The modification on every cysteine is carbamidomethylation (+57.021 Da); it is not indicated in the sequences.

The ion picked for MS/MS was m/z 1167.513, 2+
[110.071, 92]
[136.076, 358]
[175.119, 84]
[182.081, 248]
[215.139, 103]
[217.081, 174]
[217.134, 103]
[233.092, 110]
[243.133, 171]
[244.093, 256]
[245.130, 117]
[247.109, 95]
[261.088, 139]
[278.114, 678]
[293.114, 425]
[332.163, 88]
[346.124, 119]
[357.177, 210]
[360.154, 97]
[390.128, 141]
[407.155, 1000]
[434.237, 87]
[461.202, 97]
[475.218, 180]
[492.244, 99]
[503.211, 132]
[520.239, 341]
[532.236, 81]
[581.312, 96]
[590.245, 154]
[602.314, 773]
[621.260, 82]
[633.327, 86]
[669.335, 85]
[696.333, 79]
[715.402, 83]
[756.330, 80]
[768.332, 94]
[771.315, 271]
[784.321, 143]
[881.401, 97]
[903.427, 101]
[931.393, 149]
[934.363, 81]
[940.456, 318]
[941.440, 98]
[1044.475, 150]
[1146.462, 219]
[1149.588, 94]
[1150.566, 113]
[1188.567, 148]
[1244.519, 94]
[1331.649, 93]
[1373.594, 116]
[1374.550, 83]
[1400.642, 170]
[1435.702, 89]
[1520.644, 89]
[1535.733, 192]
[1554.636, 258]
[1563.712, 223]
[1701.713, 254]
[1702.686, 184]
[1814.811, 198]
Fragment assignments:
ion	m/z
Imm-H	110.071
Imm-Y	136.076
y1	182.081
int EI-CO	215.139
int SE	217.081
int PF-CO	217.134
int EI	243.133
int NE	244.093
int PF	245.130
b2-NH3	261.088
b2	278.114
y2-H2O	293.114
int PFS	332.163
int SEE	346.124
int NEI	357.177
b3-NH3	390.128
b3	407.155
int PFSE	461.202
a4	492.244
b4-NH3	503.211
b4	520.239
int PFSEE	590.245
b5	633.327
y6	771.315
y9	1146.462
b10	1188.567
b12	1400.642
y13	1554.636
b13	1563.712
y14	1701.713
Candidates, best first:
  YNEILFGVDHPDYPFSEEY, 99%
Modifications: none
Molecular formula: C110H144N22O35
Calculated monoisotopic mass: 2333.0164 Da
Intensity explained: 60%
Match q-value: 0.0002
Precursor neutral mass: 2333.011 Da
Order not shown by the fragments: Y1-N2, G7-H10, P11-D12, P14-E18

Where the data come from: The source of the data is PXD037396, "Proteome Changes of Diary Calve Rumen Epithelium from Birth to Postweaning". Organism(s): Bos taurus. Sample conditions: strain: Holstein; material: rumen epithelium. Digest: trypsin. The measurements used Q Exactive HF as the mass spectrometer and HCD for fragmentation.